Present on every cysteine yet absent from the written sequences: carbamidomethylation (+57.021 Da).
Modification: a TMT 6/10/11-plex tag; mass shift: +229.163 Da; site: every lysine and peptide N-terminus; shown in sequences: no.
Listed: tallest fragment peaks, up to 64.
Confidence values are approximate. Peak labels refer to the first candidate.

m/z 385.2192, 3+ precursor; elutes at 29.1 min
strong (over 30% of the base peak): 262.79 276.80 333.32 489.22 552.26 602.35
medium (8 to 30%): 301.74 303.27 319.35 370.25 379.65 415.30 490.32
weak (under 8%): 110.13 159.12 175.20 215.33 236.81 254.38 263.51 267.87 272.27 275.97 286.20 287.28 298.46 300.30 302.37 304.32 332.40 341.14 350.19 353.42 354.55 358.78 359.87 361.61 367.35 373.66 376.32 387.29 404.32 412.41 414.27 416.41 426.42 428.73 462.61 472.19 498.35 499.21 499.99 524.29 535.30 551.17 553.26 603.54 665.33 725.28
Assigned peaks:
* 110.13 = imm. H
* 175.20 = y1
* 276.80 = b3++
* 287.28 = b1
* 301.74 = y4++
* 303.27 = y2
* 333.32 = b4++
* 370.25 = y5++
* 379.65 = precursor-H2O+++
* 415.30 = b2
* 416.41 = b2 13C
* 426.42 = b5++
* 489.22 = y3
* 524.29 = a3
* 552.26 = b3
* 553.26 = b3 13C
* 602.35 = y4
* 603.54 = y4 13C
* 665.33 = b4
Plausible peptides:
1) GQHLWQR, 99%
Molecular formula: C49[13C]4H81N16[15N]O12
Theoretical neutral mass: 1152.6355 Da
Backbone bonds with an ion: 6 of 6
Protein match: Metabotropic glutamate receptor 5 (Grm5, Q3UVX5)
Observed mass: 1152.636 Da

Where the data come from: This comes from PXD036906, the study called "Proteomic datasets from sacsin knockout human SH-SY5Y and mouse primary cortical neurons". Sampled organism(s): Mus musculus. The sample was digested using trypsin. The spectra were recorded with CID fragmentation. Fragments were measured at unit resolution, so match them within 0.5 m/z.